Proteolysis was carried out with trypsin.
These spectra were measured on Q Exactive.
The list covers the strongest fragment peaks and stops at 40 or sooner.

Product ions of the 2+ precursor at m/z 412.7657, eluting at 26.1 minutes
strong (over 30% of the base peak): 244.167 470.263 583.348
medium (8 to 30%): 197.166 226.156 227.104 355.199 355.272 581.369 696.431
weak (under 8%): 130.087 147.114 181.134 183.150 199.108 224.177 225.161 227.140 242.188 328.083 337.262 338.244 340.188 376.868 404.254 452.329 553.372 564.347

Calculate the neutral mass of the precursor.
823.517 Da, calculated as (m/z − 1.00728) × 2.

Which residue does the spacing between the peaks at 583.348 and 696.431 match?
A residue mass of 113.084, that of leucine or isoleucine (L/I), matches the observed gap of 113.083.

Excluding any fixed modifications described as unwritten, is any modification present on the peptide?
The answer is no.

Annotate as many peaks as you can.
* 147.114 = y1
* 244.167 = y2
* 470.263 = y4
* 583.348 = y5
* 696.431 = y6
* 242.188 = b2
* 355.272 = b3
* 452.329 = b4
* 581.369 = b5
* 130.087 = y1-NH3
* 226.156 = y2-H2O
* 227.140 = y2-NH3
* 355.199 = y3-H2O
* 224.177 = b2-H2O
* 225.161 = b2-NH3
* 337.262 = b3-H2O
* 338.244 = b3-NH3
* 564.347 = b5-NH3
* 553.372 = a5
* 404.254 = parent-NH3^2+
* 199.108 = int. PE-CO
* 227.104 = int. PE
* 340.188 = int. LPE

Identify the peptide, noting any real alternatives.
KLLPEPK - 0.99